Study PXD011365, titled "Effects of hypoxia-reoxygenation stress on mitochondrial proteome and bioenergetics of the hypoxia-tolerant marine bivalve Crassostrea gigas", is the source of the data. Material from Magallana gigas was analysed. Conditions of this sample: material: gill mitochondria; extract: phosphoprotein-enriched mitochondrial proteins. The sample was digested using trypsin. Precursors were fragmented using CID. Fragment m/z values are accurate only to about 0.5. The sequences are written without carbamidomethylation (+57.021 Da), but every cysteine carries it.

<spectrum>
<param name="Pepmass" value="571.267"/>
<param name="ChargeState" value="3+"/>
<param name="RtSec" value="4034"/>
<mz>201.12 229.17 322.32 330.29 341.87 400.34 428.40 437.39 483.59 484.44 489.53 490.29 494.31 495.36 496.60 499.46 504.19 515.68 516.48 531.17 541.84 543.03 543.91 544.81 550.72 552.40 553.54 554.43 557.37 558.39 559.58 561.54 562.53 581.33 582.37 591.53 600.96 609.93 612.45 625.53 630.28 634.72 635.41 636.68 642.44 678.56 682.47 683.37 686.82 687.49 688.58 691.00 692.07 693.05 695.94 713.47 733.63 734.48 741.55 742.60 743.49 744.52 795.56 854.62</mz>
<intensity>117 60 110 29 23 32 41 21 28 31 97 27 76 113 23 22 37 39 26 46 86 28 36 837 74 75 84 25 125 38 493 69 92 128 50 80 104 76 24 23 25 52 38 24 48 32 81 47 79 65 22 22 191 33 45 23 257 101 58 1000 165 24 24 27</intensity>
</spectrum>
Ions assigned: 322.32 -> y2 | 437.39 -> y3 | 494.31 -> y4 | 581.33 -> y5 | 682.47 -> y6 | 484.44 -> y8^2 | 541.84 -> y9^2 | 591.53 -> y10^2 | 692.07 -> y12^2 | 742.60 -> y13^2 | 495.36 -> y13^3 | 229.17 -> b2 | 330.29 -> b3 | 733.63 -> y13-H2O^2 | 557.37 -> b10-H2O^2 | 600.96 -> b11-H2O^2 | 201.12 -> a2 | 582.37 -> y5 iso1 | 683.37 -> y6 iso1
Interpretation: DITNSVDRETSGDFR
Reliability: 99%
Formula: C69H110N22O29
Bond coverage: 10 of 14
Neutral mass: 1710.779 Da